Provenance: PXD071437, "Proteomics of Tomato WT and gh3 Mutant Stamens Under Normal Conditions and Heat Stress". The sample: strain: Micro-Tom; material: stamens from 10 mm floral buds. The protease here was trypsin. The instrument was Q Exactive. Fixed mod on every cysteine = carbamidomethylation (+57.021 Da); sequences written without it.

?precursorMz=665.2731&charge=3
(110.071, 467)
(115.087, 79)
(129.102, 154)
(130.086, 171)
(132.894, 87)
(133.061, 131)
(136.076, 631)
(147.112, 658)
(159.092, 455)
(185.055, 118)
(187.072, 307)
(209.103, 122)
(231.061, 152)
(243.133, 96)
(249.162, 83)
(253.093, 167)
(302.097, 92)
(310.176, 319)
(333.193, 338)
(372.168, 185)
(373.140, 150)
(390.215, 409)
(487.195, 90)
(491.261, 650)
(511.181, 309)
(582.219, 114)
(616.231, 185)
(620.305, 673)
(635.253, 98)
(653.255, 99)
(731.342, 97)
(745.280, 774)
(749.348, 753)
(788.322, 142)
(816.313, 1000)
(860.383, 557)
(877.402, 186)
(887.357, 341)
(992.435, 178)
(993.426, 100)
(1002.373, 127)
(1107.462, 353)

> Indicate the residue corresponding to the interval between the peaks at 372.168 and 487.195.
The observed gap, 115.027, agrees with the residue mass of aspartate (D), 115.027.

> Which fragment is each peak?
y1 (147.112) | y2 (333.193) | y3 (390.215) | y4 (491.261) | y5 (620.305) | y6 (749.348) | y7 (877.402) | y8 (992.435) | y9 (1107.462) | b3 (372.168) | b4 (487.195) | b6 (745.280) | b6^2+ (373.140) | b7 (816.313) | b8 (887.357) | b9 (1002.373) | y1-H2O (129.102) | y1-NH3 (130.086) | y6-H2O (731.342) | y7-NH3 (860.383) | a7 (788.322) | int(AD) (187.072) | int(AH) (209.103) | int(DD) (231.061) | int(HD) (253.093) | int(ADD) (302.097) | int(HDEE) (511.181) | H immonium (110.071) | Y immonium (136.076) | W immonium (159.092)

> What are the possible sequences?
  YAHDEEAADDQEETGWK	0.99